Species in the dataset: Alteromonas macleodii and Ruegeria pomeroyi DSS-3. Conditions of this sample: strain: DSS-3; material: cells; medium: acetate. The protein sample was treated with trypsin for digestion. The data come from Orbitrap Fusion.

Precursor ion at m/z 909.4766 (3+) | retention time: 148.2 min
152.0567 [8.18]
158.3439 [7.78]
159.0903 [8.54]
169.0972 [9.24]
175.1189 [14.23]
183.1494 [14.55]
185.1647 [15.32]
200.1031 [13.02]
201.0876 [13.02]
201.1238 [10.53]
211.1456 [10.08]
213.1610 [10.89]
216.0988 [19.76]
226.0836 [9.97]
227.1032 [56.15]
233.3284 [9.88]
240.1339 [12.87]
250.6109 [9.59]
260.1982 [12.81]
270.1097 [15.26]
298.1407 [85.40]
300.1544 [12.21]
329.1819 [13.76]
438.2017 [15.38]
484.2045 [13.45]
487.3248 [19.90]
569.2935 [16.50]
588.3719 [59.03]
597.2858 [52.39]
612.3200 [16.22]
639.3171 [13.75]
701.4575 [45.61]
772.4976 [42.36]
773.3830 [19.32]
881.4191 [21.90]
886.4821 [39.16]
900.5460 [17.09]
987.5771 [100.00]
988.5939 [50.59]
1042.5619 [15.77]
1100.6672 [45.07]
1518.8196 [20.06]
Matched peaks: 260.1982: y2 +IK, 487.3248: y4 +NL, 588.3719: y5 +T, 701.4575: y6 +L, 772.4976: y7 +A, 900.5460: y8 +Q, 987.5771: y9 +S, 1100.6672: y10 +L, 1518.8196: y14, 300.1544: b3 +ADL, 597.2858: b6 +PEA, 886.4821: y17-17(2+), 569.2935: a6, 169.0972: int. AP, 183.1494: int. LP-28, 200.1031: int. QA, 201.0876: int. EA, 201.1238: int. LS, 211.1456: int. LP, 216.0988: int. SQ, 227.1032: int. PE, 298.1407: int. PEA, 329.1819: int. LSQ, 612.3200: int. PLMGNV, 639.3171: int. PEAPLM
Hits:
1) ADLPEAPLMGNVDATMLSQALTNLIK 90%
PTMs: none
Explained intensity: 75%
Backbone bonds with an ion: 11 of 25
Protein: histidine kinase (ntrY, Q5LRN9)
Residues: 608-633
Observed mass: 2725.408 Da
Stretches of unproven order: A1-L3, P4-A6, P7-V12, D13-M16, N23-L24, I25-K26